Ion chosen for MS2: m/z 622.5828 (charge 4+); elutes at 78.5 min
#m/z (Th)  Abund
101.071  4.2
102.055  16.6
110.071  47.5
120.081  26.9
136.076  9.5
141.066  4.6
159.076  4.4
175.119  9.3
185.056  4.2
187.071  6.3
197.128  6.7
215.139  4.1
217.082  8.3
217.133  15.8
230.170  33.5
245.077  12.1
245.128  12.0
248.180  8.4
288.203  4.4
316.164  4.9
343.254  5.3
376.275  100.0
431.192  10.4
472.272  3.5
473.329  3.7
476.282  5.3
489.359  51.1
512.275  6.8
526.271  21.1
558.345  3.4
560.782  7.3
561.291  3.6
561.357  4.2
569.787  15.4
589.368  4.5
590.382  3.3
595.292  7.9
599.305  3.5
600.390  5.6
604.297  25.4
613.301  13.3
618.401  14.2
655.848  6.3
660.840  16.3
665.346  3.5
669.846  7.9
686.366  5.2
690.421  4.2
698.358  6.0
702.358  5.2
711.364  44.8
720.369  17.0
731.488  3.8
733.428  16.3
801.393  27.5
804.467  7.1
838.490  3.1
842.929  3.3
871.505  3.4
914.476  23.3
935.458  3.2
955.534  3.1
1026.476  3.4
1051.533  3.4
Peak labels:
- y_1, 376.275
- y_2, 489.359
- y_3, 618.401
- y_4, 733.428
- y_5, 804.467
- b_2, 472.272
- b_4, 686.366
- b_5, 801.393
- b_6, 914.476
- b_7, 1051.533
- b_7^2, 526.271
- b_8^2, 569.787
- b_9^2, 613.301
- b_10^2, 669.846
- b_11^2, 720.369
- b_15^2, 935.458
- y_3-H2O, 600.390
- b_8-H2O^2, 560.782
- b_9-H2O^2, 604.297
- b_10-H2O^2, 660.840
- b_11-H2O^2, 711.364
- AD-CO internal, 159.076
- AD internal, 187.071
- LT-H2O internal, 197.128
- LT internal, 215.139
- DE-CO internal, 217.082
- PF-CO internal, 217.133
- DE internal, 245.077
- PF internal, 245.128
- PFA internal, 316.164
- PFAD internal, 431.192
- immonium Q, 101.071
- immonium E, 102.055
- immonium H, 110.071
- immonium F, 120.081
- whole tag, 230.170
Candidate peptides:
1. [TMT6plex]-QNVDDLHSSLTPFADELK[TMT6plex]	very strong
Formula: C104[13C]8H177N25[15N]2O36
Theoretical neutral mass: 2486.3059 Da
Intensity explained: 82%
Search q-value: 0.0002
Protein match: Apolipoprotein A-IV (APOA4, E2RE76)
Species: Canis lupus
Measured neutral mass: 2486.302 Da
Order not shown by the fragments: Q1-N2, V3-D4, P12-F13

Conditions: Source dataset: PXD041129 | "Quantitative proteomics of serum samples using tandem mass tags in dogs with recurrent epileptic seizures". The sample analysed here came from Canis lupus. Conditions of this sample: material: serum. The proteins were cleaved with trypsin. Instrument for these spectra: Q Exactive.